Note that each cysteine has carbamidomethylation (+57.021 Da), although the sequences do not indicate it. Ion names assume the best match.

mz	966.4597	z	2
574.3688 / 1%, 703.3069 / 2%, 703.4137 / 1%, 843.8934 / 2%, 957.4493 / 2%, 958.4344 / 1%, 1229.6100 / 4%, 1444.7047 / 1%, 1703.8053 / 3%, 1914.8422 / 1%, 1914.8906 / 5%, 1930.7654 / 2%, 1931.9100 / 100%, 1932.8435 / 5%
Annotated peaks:
574.3688 y5
703.3069 b7
703.4137 y6
843.8934 y16-NH3++
957.4493 prec-H2O++
1229.6100 y11
1444.7047 y13
1703.8053 y16
1931.9100 prec
Putative peptide: EVMGATNPENADEGTIRK (90%)
Modifications: none
Calculated mass: 1930.9055 Da
Error: -0.3 ppm
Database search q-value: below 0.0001
From protein: Nucleoside diphosphate kinase (ndk, B8GW43)
Location: 87-104
Protein's organism: Caulobacter vibrioides
Precursor neutral mass: 1930.905 Da
Residues the ladder does not order: E1-V2, M3-A5, T6-N7, P8-D12, G14-K18

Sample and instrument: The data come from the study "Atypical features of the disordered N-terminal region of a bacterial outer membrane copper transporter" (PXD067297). The sample originates from Caulobacter vibrioides NA1000. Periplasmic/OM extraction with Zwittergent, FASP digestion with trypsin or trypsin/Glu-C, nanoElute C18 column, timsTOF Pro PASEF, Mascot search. Sample details: strain: NA1000; medium: PYE. Cleaved with trypsin. Instrument: timsTOF Pro.